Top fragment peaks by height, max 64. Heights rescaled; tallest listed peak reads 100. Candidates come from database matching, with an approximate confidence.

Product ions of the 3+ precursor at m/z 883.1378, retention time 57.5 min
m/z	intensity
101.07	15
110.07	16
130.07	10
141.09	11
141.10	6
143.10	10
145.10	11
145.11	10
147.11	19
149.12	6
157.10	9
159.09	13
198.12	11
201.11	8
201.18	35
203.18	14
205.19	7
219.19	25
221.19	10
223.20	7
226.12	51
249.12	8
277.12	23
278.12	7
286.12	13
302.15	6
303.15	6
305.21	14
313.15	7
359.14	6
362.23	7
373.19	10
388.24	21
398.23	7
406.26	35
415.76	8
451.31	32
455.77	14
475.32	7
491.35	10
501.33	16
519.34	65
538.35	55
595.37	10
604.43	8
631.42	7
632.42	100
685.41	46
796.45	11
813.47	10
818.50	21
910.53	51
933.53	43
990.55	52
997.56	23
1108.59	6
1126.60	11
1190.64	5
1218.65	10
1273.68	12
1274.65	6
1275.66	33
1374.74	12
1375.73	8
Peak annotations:
mz,ion
451.31,y1 +K[iTRAQ8plex]
538.35,y2 +S
685.41,y3 +F
813.47,y4 +Q
910.53,y5 +P
455.77,y5 2+
997.56,y6 +S
1126.60,y7 +E
1273.68,y8 +F
406.26,b1 +[iTRAQ8plex]-T
519.34,b2 +I
632.42,b3 +I
818.50,b4 +W
933.53,b5 +N[Deamidated]
990.55,b6 +G
1218.65,b8 +PM
1275.66,b9 +G
1374.74,b10 +V
796.45,y4-NH3
398.23,y4-H2O 2+
1108.59,y7-H2O
501.33,b2-H2O
491.35,a2
604.43,a3
157.10,int. GV
198.12,int. PQ-CO
226.12,int. PQ
249.12,int. FE-CO
277.12,int. FE
286.12,int. GPM
313.15,int. SPQ
359.14,int. WN[Deamidated]G
373.19,int. PQF
101.07,Imm-Q
159.09,Imm-W
305.21,whole tag
Top candidate: [iTRAQ8plex]-TIIWN[Deamidated]GPMGVFESPQFSK[iTRAQ8plex] - very strong
Intensity explained: 74%
Bond coverage: 16 of 17
Neutral mass: 2646.392 Da
Order taken from the database: P7-M8

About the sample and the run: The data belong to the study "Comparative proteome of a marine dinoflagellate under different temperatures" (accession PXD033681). The biological source of the sample is Prorocentrum donghaiense. Recorded for this sample: material: cells; medium: K medium in filtered seawater (30 psu); itraq mix: 19, 22, 25 and 28 °C, two biological replicates each. Protease for the digest: trypsin. Spectra were acquired by HCD fragmentation; the instrument was Q Exactive.